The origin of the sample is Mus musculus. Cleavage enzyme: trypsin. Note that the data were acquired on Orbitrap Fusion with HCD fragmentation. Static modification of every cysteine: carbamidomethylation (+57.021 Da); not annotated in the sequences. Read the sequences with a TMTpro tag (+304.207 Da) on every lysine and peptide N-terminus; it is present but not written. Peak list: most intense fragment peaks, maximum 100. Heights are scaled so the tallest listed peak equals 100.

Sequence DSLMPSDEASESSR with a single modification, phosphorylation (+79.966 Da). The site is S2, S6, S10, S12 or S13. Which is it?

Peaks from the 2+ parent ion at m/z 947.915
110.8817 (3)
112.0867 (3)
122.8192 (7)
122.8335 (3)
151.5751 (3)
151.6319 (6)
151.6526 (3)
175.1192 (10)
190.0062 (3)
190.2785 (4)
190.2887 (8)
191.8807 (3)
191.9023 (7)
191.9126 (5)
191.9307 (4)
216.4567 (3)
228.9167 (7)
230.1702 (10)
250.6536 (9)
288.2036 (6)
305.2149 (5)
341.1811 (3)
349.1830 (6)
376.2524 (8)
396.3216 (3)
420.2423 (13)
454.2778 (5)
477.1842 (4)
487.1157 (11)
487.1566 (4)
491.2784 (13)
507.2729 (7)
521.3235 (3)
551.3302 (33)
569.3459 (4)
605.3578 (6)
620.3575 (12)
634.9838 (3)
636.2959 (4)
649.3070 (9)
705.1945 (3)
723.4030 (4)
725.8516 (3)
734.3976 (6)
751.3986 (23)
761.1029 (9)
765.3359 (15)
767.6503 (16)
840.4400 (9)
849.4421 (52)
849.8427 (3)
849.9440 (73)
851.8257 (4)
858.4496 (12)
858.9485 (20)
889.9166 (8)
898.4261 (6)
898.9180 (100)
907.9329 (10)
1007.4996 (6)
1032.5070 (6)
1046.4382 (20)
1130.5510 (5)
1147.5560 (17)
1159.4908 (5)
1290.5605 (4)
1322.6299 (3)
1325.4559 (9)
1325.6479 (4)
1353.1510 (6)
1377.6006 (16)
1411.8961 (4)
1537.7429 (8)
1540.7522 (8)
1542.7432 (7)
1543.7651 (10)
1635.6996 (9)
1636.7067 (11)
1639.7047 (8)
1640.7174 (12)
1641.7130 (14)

Modification at S6 explains b(2) at 507.2729, b(3) at 620.3575 and b(4) at 751.3986; modification at S2 does not. The signal assigned to y(6) at 636.2959 and y(7) at 765.3359 is compatible with S6 and not with S10. On the basis of y(3) at 349.1830, y(6) at 636.2959 and y(7) at 765.3359, the site that fits is S6, not S12. The modification sits at S6, so the peptide is DSLMPS[+79.9663]DEASESSR.

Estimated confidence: very strong
Peak labels: y(1) = 175.1192, y(3) = 349.1830, y(6) = 636.2959, y(7) = 765.3359, b(1) = 420.2423, b(2) = 507.2729, b(3) = 620.3575, b(4) = 751.3986, y(10)-H3PO4 = 1046.4382, y(12)-H3PO4 = 1290.5605, y(13)-H3PO4 = 1377.6006, b(7)-H3PO4 = 1032.5070, a(4) = 723.4030, precursor-H3PO4^2 = 898.9180, imm R-NH3 = 112.0867, tag ion = 305.2149